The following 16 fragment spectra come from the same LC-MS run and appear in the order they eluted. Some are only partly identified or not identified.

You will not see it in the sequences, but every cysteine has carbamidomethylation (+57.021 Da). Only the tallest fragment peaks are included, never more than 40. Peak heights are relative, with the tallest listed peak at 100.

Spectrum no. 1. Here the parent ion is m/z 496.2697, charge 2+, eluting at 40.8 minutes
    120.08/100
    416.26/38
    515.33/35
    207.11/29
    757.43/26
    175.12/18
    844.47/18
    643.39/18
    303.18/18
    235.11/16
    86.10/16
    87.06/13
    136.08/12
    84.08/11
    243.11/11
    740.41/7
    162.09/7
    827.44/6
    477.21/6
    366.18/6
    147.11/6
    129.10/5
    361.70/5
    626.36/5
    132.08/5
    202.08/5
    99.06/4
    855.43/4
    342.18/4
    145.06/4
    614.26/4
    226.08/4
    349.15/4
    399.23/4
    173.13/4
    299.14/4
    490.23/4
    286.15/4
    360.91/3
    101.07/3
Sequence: FSNQVIQR
Confidence: very strong
Theoretical neutral mass: 990.5247 Da; Intensity explained: 82%; Backbone bonds with an ion: 7 of 7; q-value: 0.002
Ion assignments: 175.12 = y1 +R, 303.18 = y2 +Q, 416.26 = y3 +I, 515.33 = y4 +V, 643.39 = y5 +Q, 757.43 = y6 +N, 844.47 = y7 +S, 235.11 = b2 +FS, 349.15 = b3 +N, 477.21 = b4 +Q, 286.15 = y2-NH3, 399.23 = y3-NH3, 626.36 = y5-NH3, 740.41 = y6-NH3, 827.44 = y7-NH3, 207.11 = a2, 202.08 = int(SN), 243.11 = int(NQ), 342.18 = int(NQV), 86.10 = Imm-L/I, 87.06 = Imm-N, 101.07 = Imm-Q, 120.08 = Imm-F

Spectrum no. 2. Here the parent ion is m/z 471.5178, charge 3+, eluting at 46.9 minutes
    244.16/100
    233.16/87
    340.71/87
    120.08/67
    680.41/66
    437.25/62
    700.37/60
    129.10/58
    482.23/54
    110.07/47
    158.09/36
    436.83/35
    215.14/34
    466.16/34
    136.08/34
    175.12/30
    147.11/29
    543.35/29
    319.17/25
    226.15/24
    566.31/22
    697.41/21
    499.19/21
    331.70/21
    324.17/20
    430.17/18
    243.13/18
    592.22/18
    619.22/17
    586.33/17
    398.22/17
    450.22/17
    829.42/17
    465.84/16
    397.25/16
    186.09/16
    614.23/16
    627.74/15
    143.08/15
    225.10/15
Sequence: NAADYTAADYSGR plus a calcium ion in place of two protons (+37.947 Da), site not determined
Confidence: weak
Ion assignments: 175.12 = y1 +R, 319.17 = y3 +SG, 482.23 = y4 +Y, 614.23 = y11++, 186.09 = b2 +NA, 158.09 = a2, 465.84 = parent-NH3+++, 136.08 = Imm-Y

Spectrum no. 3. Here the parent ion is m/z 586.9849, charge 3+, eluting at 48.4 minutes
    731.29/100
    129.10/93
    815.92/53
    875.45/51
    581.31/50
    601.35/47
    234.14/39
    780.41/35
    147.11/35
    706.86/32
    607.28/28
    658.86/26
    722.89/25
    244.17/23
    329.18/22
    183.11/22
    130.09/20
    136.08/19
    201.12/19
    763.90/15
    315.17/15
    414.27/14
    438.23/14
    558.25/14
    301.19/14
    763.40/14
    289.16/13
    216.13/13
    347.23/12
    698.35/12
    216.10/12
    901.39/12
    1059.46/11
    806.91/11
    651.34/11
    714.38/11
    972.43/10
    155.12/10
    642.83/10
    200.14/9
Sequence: KADQN[Deamidated]GGIRLETQLSK
Confidence: very strong
Theoretical neutral mass: 1757.9272 Da; Intensity explained: 66%; Backbone bonds with an ion: 9 of 15; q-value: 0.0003
Ion assignments: 147.11 = y1 +K, 234.14 = y2 +S, 347.23 = y3 +L, 601.35 = y11++, 658.86 = y12++ +N[Deamidated], 722.89 = y13++ +Q, 780.41 = y14++ +D, 815.92 = y15++ +A, 200.14 = b2 +KA, 315.17 = b3 +D, 558.25 = b5 +QN[Deamidated], 642.83 = b12++, 706.86 = b13++ +Q, 763.40 = b14++ +L, 806.91 = b15++ +S, 129.10 = y1-H2O, 130.09 = y1-NH3, 216.13 = y2-H2O, 714.38 = y13-NH3++, 183.11 = b2-NH3, 698.35 = b13-NH3++, 581.31 = parent-NH3+++, 201.12 = int(LS), 329.18 = int(QLS), 763.90 = b14++ isotope

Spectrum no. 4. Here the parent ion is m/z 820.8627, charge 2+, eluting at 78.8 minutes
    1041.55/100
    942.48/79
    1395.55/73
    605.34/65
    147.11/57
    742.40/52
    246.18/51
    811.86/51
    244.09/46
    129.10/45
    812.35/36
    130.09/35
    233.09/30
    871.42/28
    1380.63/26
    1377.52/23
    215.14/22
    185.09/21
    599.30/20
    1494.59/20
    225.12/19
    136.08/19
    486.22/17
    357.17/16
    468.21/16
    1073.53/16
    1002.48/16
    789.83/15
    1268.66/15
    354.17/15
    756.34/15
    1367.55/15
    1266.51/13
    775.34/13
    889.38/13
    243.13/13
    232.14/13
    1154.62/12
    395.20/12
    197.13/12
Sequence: EMGSYALNNYTEVK with a sodium ion in place of a proton (+21.982 Da) (unlocalised)
Confidence: weak
Ion assignments: 147.11 = y1 +K, 246.18 = y2 +V, 1002.48 = y8, 1073.53 = y9 +A, 1380.63 = y12 +GSY, 756.34 = y13++ +M, 1395.55 = b12, 129.10 = y1-H2O, 130.09 = y1-NH3, 1377.52 = b12-H2O, 233.09 = a2, 1367.55 = a12, 811.86 = parent-H2O++, 812.35 = parent-NH3++, 136.08 = Imm-Y

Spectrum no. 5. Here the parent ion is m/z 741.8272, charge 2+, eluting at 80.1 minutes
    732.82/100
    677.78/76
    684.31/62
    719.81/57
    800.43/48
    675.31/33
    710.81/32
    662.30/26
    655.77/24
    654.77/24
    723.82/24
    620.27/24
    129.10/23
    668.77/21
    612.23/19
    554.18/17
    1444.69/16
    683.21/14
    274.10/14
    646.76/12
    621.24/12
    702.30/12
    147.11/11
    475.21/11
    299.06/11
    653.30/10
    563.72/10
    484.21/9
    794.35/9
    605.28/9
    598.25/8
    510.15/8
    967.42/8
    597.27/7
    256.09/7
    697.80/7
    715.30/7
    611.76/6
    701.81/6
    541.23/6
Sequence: DGTLEEPPMTNLK and a calcium ion in place of two protons (+37.947 Da), position not fixed by the fragments
Confidence: weak
Ion assignments: 147.11 = y1 +K, 800.43 = y7, 605.28 = y10++ +LE[Cation:Ca]E, 684.31 = y12++ +GT, 274.10 = b3 +DGT, 554.18 = b5 +LE[Cation:Ca], 683.21 = b6 +E, 129.10 = y1-H2O, 675.31 = y12-H2O++, 256.09 = b3-H2O, 732.82 = parent-H2O++

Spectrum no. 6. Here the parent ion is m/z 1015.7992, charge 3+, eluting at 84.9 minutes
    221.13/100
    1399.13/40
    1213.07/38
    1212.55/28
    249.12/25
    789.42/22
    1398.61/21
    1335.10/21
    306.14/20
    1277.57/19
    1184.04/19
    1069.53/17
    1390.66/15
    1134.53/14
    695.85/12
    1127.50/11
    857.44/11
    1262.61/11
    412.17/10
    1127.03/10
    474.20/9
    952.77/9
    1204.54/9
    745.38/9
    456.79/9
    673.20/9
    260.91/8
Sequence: TFGADEGNDYQLEDVKQTEDGTHFSIK via the M+1 peak
Confidence: moderate
Lower-ranked matches: TFGADEGN[Deamidated]DYQLEDVKQTEDGTHFSIK (very weak)
Either deamidation, or the instrument picked a heavier isotope.
Ion assignments (first sequence): 789.42 = y7, 1134.53 = y10 +TED, 1262.61 = y11 +Q, 695.85 = y12++ +K, 745.38 = y13++ +V, 1069.53 = y18++, 1127.03 = y19++ +D, 1184.04 = y20++ +N, 1212.55 = y21++ +G, 1398.61 = y25++, 249.12 = b2 +TF, 306.14 = b3 +G, 474.20 = b5-H2O, 221.13 = a2

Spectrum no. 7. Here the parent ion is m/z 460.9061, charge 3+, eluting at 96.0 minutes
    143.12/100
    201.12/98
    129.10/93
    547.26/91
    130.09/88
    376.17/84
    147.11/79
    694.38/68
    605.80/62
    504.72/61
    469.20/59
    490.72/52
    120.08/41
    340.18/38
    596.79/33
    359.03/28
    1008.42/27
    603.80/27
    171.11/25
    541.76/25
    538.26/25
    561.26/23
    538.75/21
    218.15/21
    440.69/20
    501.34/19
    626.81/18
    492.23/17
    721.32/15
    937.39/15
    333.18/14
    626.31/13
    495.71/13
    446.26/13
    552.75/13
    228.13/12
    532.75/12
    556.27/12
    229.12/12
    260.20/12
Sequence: GLVQISDEGALLK with a calcium ion in place of two protons (+37.947 Da) (unlocalised)
Confidence: strong
Ion assignments: 147.11 = y1 +K, 260.20 = y2 +L, 501.34 = y5 +GAL, 492.23 = y9++, 556.27 = y10++ +Q, 605.80 = y11++ +V, 171.11 = b2 +GL, 937.39 = b9, 1008.42 = b10 +A, 129.10 = y1-H2O, 130.09 = y1-NH3, 547.26 = y10-H2O++, 596.79 = y11-H2O++, 143.12 = a2

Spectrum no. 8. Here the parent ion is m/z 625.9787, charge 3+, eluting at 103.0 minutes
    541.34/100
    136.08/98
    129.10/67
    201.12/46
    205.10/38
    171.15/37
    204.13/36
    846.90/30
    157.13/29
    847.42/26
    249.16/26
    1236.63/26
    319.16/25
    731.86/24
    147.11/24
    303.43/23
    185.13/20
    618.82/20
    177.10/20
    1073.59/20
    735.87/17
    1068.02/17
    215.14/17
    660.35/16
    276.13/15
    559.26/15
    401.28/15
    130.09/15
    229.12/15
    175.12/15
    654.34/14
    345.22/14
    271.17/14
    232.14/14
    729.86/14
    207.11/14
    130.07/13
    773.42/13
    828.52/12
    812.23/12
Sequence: FGAEYAYGDIKEIVDGK via the M+1 peak
Confidence: very strong
Theoretical neutral mass: 1873.9098 Da; Intensity explained: 44%; Backbone bonds with an ion: 10 of 16; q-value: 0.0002
Ion assignments: 147.11 = y1 +K, 204.13 = y2 +G, 319.16 = y3 +D, 660.35 = y6 +EIV, 1073.59 = y10, 1236.63 = y11 +Y, 618.82 = y11++, 654.34 = y12++ +A, 735.87 = y13++ +Y, 205.10 = b2 +FG, 276.13 = b3 +A, 129.10 = y1-H2O, 130.09 = y1-NH3, 177.10 = a2, 136.08 = Imm-Y

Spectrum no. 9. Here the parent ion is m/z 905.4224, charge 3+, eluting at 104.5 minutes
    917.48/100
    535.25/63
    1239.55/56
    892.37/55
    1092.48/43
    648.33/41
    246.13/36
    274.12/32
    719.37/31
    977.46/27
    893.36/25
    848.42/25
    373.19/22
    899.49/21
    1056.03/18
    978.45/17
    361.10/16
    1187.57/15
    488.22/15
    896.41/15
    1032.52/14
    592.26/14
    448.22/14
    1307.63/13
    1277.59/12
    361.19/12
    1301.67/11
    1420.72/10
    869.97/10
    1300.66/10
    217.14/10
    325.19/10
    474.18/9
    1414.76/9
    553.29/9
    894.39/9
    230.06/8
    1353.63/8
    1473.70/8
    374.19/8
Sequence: SAPFQSLHETCTLFDEEALSSGER via the M+3 peak
Confidence: strong
Theoretical neutral mass: 2710.2181 Da; Intensity explained: 38%; Backbone bonds with an ion: 9 of 23; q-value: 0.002
Ion assignments: 361.19 = y3 +GER, 448.22 = y4 +S, 535.25 = y5 +S, 648.33 = y6 +L, 719.37 = y7 +A, 848.42 = y8 +E, 977.46 = y9 +E, 1092.48 = y10 +D, 1239.55 = y11 +F, 373.19 = int(PFQ)

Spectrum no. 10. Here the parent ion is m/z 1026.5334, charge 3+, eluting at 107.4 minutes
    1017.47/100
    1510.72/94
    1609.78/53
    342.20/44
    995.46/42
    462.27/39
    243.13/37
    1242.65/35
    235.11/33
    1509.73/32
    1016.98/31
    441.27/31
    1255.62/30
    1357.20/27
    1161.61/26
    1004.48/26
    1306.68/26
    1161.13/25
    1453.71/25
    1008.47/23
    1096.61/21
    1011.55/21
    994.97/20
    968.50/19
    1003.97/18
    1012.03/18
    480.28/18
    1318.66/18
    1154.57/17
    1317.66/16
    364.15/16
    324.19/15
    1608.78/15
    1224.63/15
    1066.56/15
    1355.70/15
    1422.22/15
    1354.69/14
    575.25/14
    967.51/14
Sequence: AYETGAYEAVLIRDGIVTEGTSSNVYAVK via the M+1 peak
Confidence: strong
Theoretical neutral mass: 3075.5401 Da; Intensity explained: 38%; Backbone bonds with an ion: 13 of 28; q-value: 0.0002
Ion assignments: 480.28 = y4, 968.50 = y9, 1154.57 = y11 +EG, 1255.62 = y12 +T, 1354.69 = y13 +V, 1011.55 = y19++, 1096.61 = y21++ +AV, 1161.13 = y22++ +E, 1242.65 = y23++ +Y, 1306.68 = y25++ +GA, 1357.20 = y26++ +T, 235.11 = b2 +AY, 364.15 = b3 +E, 1609.78 = b15, 462.27 = y4-H2O, 575.25 = b6-H2O, 1355.70 = y13 isotope

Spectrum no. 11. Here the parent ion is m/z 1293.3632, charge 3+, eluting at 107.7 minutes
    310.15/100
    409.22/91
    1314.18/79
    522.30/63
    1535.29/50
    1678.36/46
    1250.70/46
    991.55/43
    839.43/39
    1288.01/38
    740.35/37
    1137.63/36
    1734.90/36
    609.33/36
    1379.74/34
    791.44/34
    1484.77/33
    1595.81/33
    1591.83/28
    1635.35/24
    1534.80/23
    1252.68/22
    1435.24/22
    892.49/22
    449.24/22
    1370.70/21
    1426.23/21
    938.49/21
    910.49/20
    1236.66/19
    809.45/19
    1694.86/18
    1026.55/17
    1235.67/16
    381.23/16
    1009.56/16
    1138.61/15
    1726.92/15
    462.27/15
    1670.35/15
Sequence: TAHVISSLTVQLPHVQDAATLVTDKEALVVYQTNSK via the M+1 peak
Confidence: strong
Theoretical neutral mass: 3876.0633 Da; Intensity explained: 80%; Backbone bonds with an ion: 16 of 35; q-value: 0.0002
Ion assignments: 449.24 = y4, 740.35 = y6 +YQ, 839.43 = y7 +V, 938.49 = y8 +V, 1379.74 = y12, 1595.81 = y14 +TD, 1694.86 = y15 +V, 1314.18 = y24++, 1370.70 = y25++ +L, 1534.80 = y28++ +TVQ, 1678.36 = y31++ +SSL, 1734.90 = y32++ +I, 310.15 = b3 +TAH, 409.22 = b4 +V, 522.30 = b5 +I, 609.33 = b6 +S, 809.45 = b8 +SL, 910.49 = b9 +T, 1009.56 = b10 +V, 1137.63 = b11 +Q, 1250.70 = b12 +L, 1138.61 = y21-H2O++, 1426.23 = y26-NH3++, 791.44 = b8-H2O, 892.49 = b9-H2O, 991.55 = b10-H2O, 1026.55 = b20-H2O++, 1535.29 = y28++ isotope

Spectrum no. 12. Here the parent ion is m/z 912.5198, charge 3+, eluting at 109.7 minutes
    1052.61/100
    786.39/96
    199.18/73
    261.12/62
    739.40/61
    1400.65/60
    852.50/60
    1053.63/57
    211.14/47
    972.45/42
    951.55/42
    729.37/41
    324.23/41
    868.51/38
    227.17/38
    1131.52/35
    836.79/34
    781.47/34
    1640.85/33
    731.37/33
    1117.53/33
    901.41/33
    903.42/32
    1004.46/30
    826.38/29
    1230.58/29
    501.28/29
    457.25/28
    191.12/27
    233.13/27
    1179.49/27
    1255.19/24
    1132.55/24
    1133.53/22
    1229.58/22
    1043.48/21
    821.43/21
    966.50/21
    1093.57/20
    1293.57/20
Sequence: LLPILKDTLSPYDNVTVIHQDVLK via the M+1 peak
Confidence: moderate
Lower-ranked matches: LLPILKDTLSPYDN[Deamidated]VTVIHQDVLK (very weak)
Either deamidation, or the instrument picked a heavier isotope.
Ion assignments (first sequence): 739.40 = y6, 852.50 = y7 +I, 951.55 = y8 +V, 1052.61 = y9 +T, 1640.85 = y14, 836.79 = y22+++, 227.17 = b2 +LL, 324.23 = b3 +P, 199.18 = a2

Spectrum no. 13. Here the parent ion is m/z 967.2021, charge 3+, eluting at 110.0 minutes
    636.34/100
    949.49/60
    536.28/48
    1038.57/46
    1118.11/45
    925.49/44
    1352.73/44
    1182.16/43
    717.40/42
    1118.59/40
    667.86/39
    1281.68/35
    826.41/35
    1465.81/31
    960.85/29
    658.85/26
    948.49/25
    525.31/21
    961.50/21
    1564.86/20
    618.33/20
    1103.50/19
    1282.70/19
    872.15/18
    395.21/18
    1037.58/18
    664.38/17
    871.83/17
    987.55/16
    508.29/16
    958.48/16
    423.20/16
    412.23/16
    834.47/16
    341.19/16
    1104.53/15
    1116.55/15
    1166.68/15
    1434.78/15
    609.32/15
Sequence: IGDHLKGIGDQTVVIADKIVWDIAGHK via the M+1 peak
Confidence: very strong
Theoretical neutral mass: 2897.5763 Da; Intensity explained: 66%; Backbone bonds with an ion: 17 of 26; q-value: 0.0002
Ion assignments: 341.19 = y3 +GHK, 412.23 = y4 +A, 525.31 = y5 +I, 826.41 = y7 +WD, 925.49 = y8 +V, 1038.57 = y9 +I, 1166.68 = y10 +K, 1281.68 = y11 +D, 1352.73 = y12 +A, 1465.81 = y13 +I, 1564.86 = y14 +V, 1118.11 = y21++, 1182.16 = y22++ +K, 871.83 = y24+++ +HL, 423.20 = b4, 536.28 = b5 +L, 664.38 = b6 +K, 834.47 = b8 +GI, 618.33 = b12++, 667.86 = b13++ +V, 717.40 = b14++ +V, 987.55 = b19++, 395.21 = y4-NH3, 508.29 = y5-NH3, 609.32 = b12-H2O++, 658.85 = b13-H2O++, 960.85 = parent-H2O+++

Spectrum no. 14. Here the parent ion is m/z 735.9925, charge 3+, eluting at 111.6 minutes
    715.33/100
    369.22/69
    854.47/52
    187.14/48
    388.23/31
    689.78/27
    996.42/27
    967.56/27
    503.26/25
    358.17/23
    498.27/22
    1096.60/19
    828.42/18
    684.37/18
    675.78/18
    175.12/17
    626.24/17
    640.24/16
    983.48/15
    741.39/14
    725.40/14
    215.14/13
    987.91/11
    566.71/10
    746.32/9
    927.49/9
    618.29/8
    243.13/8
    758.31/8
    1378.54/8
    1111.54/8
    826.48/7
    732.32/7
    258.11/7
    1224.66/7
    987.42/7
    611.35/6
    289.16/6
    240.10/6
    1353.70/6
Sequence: TLSNEEGFESFVIPDDVGGR, carrying a calcium ion in place of two protons (+37.947 Da) at an undetermined site
Confidence: weak
Ion assignments: 175.12 = y1 +R, 289.16 = y3 +GG, 388.23 = y4 +V, 503.26 = y5 +D, 618.29 = y6 +D, 715.33 = y7 +P, 358.17 = y7++, 828.42 = y8 +I, 927.49 = y9 +V, 996.42 = y18++, 215.14 = b2 +TL, 1378.54 = b12, 987.42 = y18-H2O++, 987.91 = y18-NH3++, 187.14 = a2

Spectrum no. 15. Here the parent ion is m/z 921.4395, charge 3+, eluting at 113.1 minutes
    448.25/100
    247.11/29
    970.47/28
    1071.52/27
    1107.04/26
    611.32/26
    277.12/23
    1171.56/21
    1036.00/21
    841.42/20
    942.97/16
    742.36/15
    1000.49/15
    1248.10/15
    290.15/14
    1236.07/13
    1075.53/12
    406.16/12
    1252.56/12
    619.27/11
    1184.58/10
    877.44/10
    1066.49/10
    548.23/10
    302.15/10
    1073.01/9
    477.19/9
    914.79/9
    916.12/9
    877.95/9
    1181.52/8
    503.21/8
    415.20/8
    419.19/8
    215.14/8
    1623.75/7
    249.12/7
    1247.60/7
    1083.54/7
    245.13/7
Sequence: AAFEEAAADMGGRAEVTIEVMYPGFK via the M+2 peak
Confidence: very strong
Theoretical neutral mass: 2759.2935 Da; Intensity explained: 76%; Backbone bonds with an ion: 15 of 25; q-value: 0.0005
Ion assignments: 448.25 = y4, 611.32 = y5 +Y, 742.36 = y6 +M, 841.42 = y7 +V, 970.47 = y8 +E, 1083.54 = y9 +I, 1184.58 = y10 +T, 877.44 = y16++, 942.97 = y17++ +M, 1000.49 = y18++ +D, 1036.00 = y19++ +A, 1071.52 = y20++ +A, 1107.04 = y21++ +A, 1171.56 = y22++ +E, 1236.07 = y23++ +E, 290.15 = b3 +AAF, 419.19 = b4 +E, 548.23 = b5 +E, 619.27 = b6 +A, 1066.49 = b21-H2O++, 215.14 = int(TI), 249.12 = int(FE-CO), 277.12 = int(FE), 302.15 = int(PGF), 406.16 = int(FEE), 477.19 = int(AFEE)

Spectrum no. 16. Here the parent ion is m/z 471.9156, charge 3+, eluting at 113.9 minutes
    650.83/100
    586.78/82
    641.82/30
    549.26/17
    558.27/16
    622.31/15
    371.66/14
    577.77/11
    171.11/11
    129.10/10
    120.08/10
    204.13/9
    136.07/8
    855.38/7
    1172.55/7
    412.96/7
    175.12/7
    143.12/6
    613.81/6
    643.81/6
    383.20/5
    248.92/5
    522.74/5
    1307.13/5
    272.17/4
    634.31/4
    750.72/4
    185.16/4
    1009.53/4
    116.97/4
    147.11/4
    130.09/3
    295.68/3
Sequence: LGAYAVELLLEGK with a calcium ion in place of two protons (+37.947 Da) (unlocalised)
Confidence: strong
Ion assignments: 147.11 = y1 +K, 204.13 = y2 +G, 1009.53 = y9, 622.31 = y11++ +AY, 650.83 = y12++ +G, 171.11 = b2 +LG, 855.38 = b8, 129.10 = y1-H2O, 130.09 = y1-NH3, 613.81 = y11-NH3++, 641.82 = y12-H2O++, 143.12 = a2, 136.07 = Imm-Y

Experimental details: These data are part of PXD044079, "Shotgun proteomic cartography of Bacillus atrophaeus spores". The sample material stems from Bacillus atrophaeus ATCC 9372. Sample details: strain: ATCC 9372; material: spores; extract: SDS-PAGE single band, trypsin digest. The enzyme used for digestion was trypsin. Instrument of acquisition: Q Exactive HF.